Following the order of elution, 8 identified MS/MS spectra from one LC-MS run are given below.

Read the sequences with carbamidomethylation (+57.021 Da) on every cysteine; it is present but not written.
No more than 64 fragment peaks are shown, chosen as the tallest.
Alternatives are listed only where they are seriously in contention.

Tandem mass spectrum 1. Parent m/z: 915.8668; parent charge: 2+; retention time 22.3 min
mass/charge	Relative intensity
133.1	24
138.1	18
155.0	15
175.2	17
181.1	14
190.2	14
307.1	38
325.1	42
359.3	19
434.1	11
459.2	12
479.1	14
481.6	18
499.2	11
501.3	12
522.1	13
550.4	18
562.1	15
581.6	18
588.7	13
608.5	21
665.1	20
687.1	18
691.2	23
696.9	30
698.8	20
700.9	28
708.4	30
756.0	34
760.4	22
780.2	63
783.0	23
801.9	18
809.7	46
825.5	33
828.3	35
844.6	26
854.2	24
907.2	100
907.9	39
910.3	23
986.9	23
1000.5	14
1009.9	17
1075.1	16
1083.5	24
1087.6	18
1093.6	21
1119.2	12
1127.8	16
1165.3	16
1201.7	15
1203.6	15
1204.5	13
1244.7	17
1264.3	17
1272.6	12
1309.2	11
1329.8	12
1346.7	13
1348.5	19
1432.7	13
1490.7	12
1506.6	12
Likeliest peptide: QPVCGSDGTTYDNECK
Probability: 90%
Not ruled out: none
PTMs: only the fixed ones | Molecular formula: C72H111N21O31S2 | Theoretical neutral mass: 1829.7196 Da | Mass error: -0.3 ppm | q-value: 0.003 | From protein: Agrin (agrn, A0A8M9PKT2) | Residues: 571-586
Peak identities: 307.1 -> y2, 325.1 -> b3, 550.4 -> y4, 665.1 -> y5, 828.3 -> y6, 907.2 -> p-H2O^2, 1087.6 -> y9, 1264.3 -> b12-NH3, 1346.7 -> y12, 1506.6 -> y13

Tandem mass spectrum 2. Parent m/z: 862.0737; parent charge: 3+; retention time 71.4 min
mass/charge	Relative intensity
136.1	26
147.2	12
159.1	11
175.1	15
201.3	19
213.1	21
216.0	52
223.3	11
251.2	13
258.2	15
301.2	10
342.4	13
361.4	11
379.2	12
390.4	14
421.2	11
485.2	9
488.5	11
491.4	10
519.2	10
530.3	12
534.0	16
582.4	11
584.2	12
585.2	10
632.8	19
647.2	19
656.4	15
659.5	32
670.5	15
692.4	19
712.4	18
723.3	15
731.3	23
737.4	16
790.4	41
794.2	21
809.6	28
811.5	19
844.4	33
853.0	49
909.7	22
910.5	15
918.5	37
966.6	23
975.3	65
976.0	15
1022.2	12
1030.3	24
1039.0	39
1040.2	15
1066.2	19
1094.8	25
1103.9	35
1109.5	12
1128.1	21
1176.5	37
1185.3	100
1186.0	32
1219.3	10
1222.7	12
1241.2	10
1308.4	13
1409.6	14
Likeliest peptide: SQYEQLAEQNRKDAEAWFNEK
Probability: 99%
Not ruled out: none
PTMs: none | Molecular formula: C112H166N32O39 | Theoretical neutral mass: 2583.1990 Da | Mass error: +0.1 ppm | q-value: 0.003 | From protein: Keratin, type I cytoskeletal 10 (KRT10, P13645) | Residues: 323-343
Peak identities: 136.1 -> immonium Y, 147.2 -> y1, 159.1 -> immonium W, 216.0 -> b2, 258.2 -> y2-H2O, 379.2 -> b3, 390.4 -> y3, 519.2 -> y4-H2O, 723.3 -> y5, 731.3 -> b6-H2O, 790.4 -> y19^3, 794.2 -> y6, 809.6 -> y13-H2O^2, 918.5 -> y15^2, 975.3 -> y16^2, 1039.0 -> y17^2, 1103.9 -> y18^2, 1109.5 -> y9, 1185.3 -> y19^2

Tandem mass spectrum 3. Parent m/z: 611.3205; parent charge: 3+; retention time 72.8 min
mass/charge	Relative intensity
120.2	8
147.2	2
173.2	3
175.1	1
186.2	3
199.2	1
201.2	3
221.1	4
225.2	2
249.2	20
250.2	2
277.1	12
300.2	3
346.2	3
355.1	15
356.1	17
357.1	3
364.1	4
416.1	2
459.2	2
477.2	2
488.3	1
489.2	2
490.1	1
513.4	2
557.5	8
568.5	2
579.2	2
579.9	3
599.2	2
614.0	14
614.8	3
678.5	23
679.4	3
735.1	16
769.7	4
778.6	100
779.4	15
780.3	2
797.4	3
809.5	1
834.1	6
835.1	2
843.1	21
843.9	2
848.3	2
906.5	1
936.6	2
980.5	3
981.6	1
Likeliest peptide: FESLELCRPVLQQGR
Probability: 98%
Not ruled out: none
PTMs: only the fixed ones | Molecular formula: C79H130N24O24S | Theoretical neutral mass: 1830.9411 Da | Mass error: -0.8 ppm | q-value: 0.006
Peak identities: 249.2 -> a2, 277.1 -> b2, 346.2 -> b3-H2O, 364.1 -> b3, 557.5 -> y9^2, 614.0 -> y10^2, 678.5 -> y11^2, 735.1 -> y12^2, 778.6 -> y13^2, 797.4 -> y7, 843.1 -> y14^2

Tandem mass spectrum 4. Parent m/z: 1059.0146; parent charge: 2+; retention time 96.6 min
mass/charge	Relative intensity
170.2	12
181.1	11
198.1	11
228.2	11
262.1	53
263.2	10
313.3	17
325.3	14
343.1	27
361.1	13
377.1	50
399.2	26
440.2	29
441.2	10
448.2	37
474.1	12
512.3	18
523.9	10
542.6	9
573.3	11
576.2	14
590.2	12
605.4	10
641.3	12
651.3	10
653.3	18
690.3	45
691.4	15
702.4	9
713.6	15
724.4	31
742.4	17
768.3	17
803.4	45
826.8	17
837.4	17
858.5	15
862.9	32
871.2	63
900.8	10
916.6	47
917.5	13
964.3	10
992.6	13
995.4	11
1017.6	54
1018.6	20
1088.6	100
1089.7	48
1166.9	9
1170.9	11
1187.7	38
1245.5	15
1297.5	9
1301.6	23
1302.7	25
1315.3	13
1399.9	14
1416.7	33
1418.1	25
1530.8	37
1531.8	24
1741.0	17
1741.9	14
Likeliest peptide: NM[Oxidation]DPLNDNVATLLNQSVDK
Probability: 99%
Not ruled out: none
PTMs: oxidation on M2 | Molecular formula: C87H145N25O34S | Theoretical neutral mass: 2116.0106 Da | Mass error: +1.9 ppm | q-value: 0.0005 | From protein: Myosin-9a isoform X1 (myh9a, A0A8M2BD16) | Residues: 593-611
Peak identities: 262.1 -> b2 or y2, 361.1 -> y3, 377.1 -> b3, 448.2 -> y4, 474.1 -> b4, 576.2 -> y5, 651.3 -> y12^2, 690.3 -> y6, 691.4 -> y6 M+1, 803.4 -> y7, 871.2 -> y16^2, 916.6 -> y8, 917.5 -> y8 M+1, 1017.6 -> y9, 1018.6 -> y9 M+1, 1088.6 -> y10, 1089.7 -> y10 M+1, 1187.7 -> y11, 1297.5 -> b12-NH3, 1301.6 -> y12, 1416.7 -> y13, 1530.8 -> y14, 1531.8 -> y14 M+1, 1741.0 -> y16, 1741.9 -> y16 M+1

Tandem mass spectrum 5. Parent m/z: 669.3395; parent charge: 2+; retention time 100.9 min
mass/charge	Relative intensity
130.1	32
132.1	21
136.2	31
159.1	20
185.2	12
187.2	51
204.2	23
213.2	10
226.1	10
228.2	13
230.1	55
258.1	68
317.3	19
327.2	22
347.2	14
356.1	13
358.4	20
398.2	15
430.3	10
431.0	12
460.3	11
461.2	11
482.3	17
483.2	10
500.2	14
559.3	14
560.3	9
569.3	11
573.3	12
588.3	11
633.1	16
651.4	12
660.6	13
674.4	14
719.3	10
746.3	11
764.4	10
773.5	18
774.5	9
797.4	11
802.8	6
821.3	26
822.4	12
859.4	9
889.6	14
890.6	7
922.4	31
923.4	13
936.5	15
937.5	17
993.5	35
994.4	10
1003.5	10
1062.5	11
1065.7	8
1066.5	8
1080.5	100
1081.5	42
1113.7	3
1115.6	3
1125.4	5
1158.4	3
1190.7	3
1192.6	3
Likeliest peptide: AWSATFDELIGK
Probability: 99%
Not ruled out: none
PTMs: none | Molecular formula: C62H92N14O19 | Theoretical neutral mass: 1336.6663 Da | Mass error: -1.4 ppm | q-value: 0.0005
Peak identities: 159.1 -> immonium W, 204.2 -> y2, 230.1 -> a2, 258.1 -> b2, 317.3 -> y3, 327.2 -> b3-H2O, 398.2 -> b4-H2O, 430.3 -> y4, 559.3 -> y5, 660.6 -> p-H2O^2, 674.4 -> y6, 821.3 -> y7, 822.4 -> y7 M+1, 922.4 -> y8, 923.4 -> y8 M+1, 993.5 -> y9, 994.4 -> y9 M+1, 1003.5 -> b9-H2O, 1062.5 -> y10-H2O, 1080.5 -> y10, 1081.5 -> y10 M+1

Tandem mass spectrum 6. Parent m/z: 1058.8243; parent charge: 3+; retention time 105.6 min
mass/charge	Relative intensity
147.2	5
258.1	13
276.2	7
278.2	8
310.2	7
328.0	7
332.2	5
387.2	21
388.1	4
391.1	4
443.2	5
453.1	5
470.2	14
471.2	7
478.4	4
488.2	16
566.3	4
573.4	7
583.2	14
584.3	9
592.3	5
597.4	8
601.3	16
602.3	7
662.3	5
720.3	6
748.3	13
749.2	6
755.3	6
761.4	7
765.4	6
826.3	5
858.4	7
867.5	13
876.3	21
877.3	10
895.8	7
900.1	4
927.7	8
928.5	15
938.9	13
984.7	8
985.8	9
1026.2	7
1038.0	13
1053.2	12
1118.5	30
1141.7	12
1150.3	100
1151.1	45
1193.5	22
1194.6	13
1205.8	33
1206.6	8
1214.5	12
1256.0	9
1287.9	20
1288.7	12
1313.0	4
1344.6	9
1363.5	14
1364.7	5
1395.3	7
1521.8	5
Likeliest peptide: CPETLFQPSFIGM[Oxidation]ESAGIHETAYNSIMK
Probability: 99%
Not ruled out: none
PTMs: oxidation on M13 | Molecular formula: C139H212N34O45S3 | Theoretical neutral mass: 3173.4508 Da | Mass error: +0.1 ppm | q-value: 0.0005
Peak identities: 147.2 -> y1, 258.1 -> b2, 278.2 -> y2, 387.2 -> b3, 388.1 -> b3 M+1, 391.1 -> y3, 470.2 -> b4-H2O, 478.4 -> y4, 488.2 -> b4, 573.4 -> a5, 583.2 -> b5-H2O, 592.3 -> y5, 597.4 -> y10^2, 601.3 -> b5, 602.3 -> b5 M+1, 720.3 -> a6, 748.3 -> b6, 749.2 -> b6 M+1, 755.3 -> y6, 761.4 -> y14^2, 858.4 -> b7-H2O, 876.3 -> b7, 877.3 -> b7 M+1, 927.7 -> y17^2, 984.7 -> y18^2, 1053.2 -> p-H2O^3, 1150.3 -> y21^2, 1193.5 -> y10, 1194.6 -> y10 M+1, 1214.5 -> y22^2, 1287.9 -> y23^2, 1344.6 -> y24^2, 1521.8 -> y14

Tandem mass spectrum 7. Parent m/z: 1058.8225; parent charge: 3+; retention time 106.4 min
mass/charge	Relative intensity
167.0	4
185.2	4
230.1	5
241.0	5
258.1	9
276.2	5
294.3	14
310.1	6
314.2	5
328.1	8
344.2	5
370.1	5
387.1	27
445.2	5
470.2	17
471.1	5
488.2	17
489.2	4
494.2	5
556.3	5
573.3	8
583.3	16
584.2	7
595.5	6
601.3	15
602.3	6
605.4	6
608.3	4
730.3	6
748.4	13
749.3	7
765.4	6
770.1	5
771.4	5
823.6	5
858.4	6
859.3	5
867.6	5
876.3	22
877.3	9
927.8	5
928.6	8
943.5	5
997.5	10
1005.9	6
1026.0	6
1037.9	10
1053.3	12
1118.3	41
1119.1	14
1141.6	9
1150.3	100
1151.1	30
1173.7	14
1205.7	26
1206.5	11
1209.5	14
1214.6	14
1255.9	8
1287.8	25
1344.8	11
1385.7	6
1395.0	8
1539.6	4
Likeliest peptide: CPETLFQPSFIGMESAGIHETAYNSIM[Oxidation]K
Probability: 90%
Not ruled out: none
PTMs: oxidation on M27 | Molecular formula: C139H212N34O45S3 | Theoretical neutral mass: 3173.4508 Da | Mass error: -1.6 ppm | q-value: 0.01
Peak identities: 230.1 -> a2, 258.1 -> b2, 276.2 -> y2-H2O, 294.3 -> y2, 387.1 -> b3, 470.2 -> b4-H2O, 471.1 -> b4-H2O M+1, 488.2 -> b4, 489.2 -> b4 M+1, 494.2 -> y4, 556.3 -> y15^3, 573.3 -> a5, 583.3 -> b5-H2O, 584.2 -> b5-H2O M+1, 601.3 -> b5, 602.3 -> b5 M+1, 605.4 -> y10^2, 608.3 -> y5, 730.3 -> b6-H2O, 748.4 -> b6, 749.3 -> b6 M+1, 771.4 -> y6, 858.4 -> b7-H2O, 876.3 -> b7, 877.3 -> b7 M+1, 943.5 -> y8, 1150.3 -> y21^2, 1209.5 -> y10, 1287.8 -> y23^2, 1385.7 -> y25-H2O^2

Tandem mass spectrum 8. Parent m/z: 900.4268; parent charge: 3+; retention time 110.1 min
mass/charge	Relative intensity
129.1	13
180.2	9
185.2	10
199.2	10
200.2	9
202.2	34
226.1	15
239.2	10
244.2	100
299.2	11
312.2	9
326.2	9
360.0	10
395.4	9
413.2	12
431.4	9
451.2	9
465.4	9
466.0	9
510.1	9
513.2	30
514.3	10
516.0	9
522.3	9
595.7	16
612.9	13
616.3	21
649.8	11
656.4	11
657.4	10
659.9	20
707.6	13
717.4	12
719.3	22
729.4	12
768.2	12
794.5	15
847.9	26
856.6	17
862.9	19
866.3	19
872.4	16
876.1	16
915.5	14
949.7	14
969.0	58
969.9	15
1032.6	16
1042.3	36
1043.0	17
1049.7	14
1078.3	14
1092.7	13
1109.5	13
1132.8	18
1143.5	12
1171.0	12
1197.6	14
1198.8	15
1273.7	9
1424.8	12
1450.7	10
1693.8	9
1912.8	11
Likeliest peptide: SNTGGQAFPQCVFDHWQILPGDPK
Probability: 90%
Not ruled out: none
PTMs: only the fixed ones | Molecular formula: C121H175N33O36S | Theoretical neutral mass: 2698.2598 Da | Mass error: -0.5 ppm | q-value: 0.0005 | From protein: Elongation factor 2b (eef2b, Q6P3J5) | Residues: 802-825
Peak identities: 129.1 -> y1-H2O, 180.2 -> y3^2, 202.2 -> b2, 226.1 -> y2-H2O, 244.2 -> y2, 360.0 -> b4, 513.2 -> y5, 514.3 -> y5 M+1, 616.3 -> b7, 719.3 -> y18^3, 856.6 -> y14^2, 969.0 -> y16^2, 1042.3 -> y17^2, 1078.3 -> y18^2, 1171.0 -> b21^2 or y20^2

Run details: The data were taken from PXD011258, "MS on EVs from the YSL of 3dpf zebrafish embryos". Source species: Danio rerio. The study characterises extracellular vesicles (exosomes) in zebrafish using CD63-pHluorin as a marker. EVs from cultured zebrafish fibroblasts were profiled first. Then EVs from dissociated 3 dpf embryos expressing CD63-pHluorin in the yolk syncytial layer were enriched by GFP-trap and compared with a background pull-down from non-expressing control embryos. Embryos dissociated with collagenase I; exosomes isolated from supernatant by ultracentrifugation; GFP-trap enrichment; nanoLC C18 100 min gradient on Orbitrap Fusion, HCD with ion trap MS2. Recorded for this sample: material: extracellular vesicles. Cleavage enzyme: trypsin. Instrument: LTQ Orbitrap (fragmentation by HCD). Expect fragment mass errors of up to 0.5 m/z.